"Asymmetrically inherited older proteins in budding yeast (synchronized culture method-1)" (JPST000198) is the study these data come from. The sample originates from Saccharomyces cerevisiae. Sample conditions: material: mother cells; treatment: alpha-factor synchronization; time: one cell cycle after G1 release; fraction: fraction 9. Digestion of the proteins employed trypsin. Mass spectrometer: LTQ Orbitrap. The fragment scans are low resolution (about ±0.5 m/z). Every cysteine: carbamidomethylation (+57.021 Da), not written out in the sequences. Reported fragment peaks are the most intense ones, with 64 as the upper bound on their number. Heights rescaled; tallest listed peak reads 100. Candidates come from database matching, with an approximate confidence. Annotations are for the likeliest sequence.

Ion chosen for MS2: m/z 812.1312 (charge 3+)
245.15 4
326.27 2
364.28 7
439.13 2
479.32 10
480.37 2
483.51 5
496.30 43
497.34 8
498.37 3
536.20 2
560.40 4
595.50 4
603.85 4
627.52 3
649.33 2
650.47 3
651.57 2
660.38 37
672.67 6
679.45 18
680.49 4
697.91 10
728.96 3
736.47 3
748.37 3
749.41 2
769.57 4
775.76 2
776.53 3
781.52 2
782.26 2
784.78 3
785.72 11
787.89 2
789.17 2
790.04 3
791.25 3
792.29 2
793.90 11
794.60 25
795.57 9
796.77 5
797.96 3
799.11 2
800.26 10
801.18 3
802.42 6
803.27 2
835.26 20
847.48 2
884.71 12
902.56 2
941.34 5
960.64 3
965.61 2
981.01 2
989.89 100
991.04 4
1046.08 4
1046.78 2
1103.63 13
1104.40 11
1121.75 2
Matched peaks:
627.52,y5
603.85,y12^2+
728.96,y14^2+ +LH
785.72,y15^2+ +I
835.26,y16^2+ +V
884.71,y17^2+ +V
941.34,y18^2+ +L
989.89,y19^2+ +P
660.38,y19^3+
1046.08,y20^2+ +L
697.91,y20^3+
1103.63,y21^2+ +D
439.13,b4-H2O
649.33,b6-H2O
Shortlist:
1. EVDLPLVVILHGLAGGSHEPIIR - high
Elemental formula: C111H184N30O31; Theoretical neutral mass: 2433.3744 Da; Mass error: -1.1 ppm; Intensity explained: 46%; Backbone bonds with an ion: 10 of 22; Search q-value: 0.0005; Organism: Saccharomyces cerevisiae; Observed mass: 2433.372 Da; Order taken from the database: E1-V2, L10-H11, G12-H18, E19-R23